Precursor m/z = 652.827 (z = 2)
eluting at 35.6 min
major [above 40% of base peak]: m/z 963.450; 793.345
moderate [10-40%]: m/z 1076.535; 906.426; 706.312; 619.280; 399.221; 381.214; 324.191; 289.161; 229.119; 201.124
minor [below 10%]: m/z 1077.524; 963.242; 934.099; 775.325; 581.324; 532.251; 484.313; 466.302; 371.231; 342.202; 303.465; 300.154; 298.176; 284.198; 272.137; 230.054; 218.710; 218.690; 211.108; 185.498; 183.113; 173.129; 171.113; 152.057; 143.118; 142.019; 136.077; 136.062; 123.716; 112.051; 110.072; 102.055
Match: EVLGISSSGADNR (99%)
Modifications: none; Elemental formula: C52H89N17O22; Intensity explained: 82%; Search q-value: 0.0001; From protein: tRNA (adenine(58)-N(1))-methyltransferase non-catalytic subunit TRM6 (Trmt6, Q8MS69); Protein positions: 90-102; Observed mass: 1303.639 Da; Order taken from the database: E1-V2, G9-D11, N12-R13
Peak annotations: 793.345 = y_8; 963.450 = y_10; 201.124 = a_2; 229.119 = b_2; 706.312 = y_7; 1076.535 = y_11; 289.161 = y_2; 906.426 = y_9; 324.191 = b_3-H2O; 619.280 = y_6; 381.214 = b_4-H2O; 399.221 = b_4; 532.251 = y_5; 143.118 = internal LG-CO; 211.108 = b_2-H2O; 371.231 = a_4; 171.113 = internal LG; 342.202 = b_3; 272.137 = y_2-NH3; 102.055 = a_1; 284.198 = internal LGI

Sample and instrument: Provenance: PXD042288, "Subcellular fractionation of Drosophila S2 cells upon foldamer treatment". Source organism: Drosophila melanogaster. The study examines how synthetic foldamers that mimic double-stranded DNA affect the chromatin-bound proteome, with a focus on interference with the origin recognition complex. Drosophila cells were grown with 10 µM foldamer or without foldamer for 48 h, then separated into subcellular fractions for proteomic comparison. Sample conditions: material: cultured cells; medium: Schneider's Drosophila medium; time: 48 h. Digestion: trypsin. The instrument was Q Exactive HF, and the fragmentation method was HCD.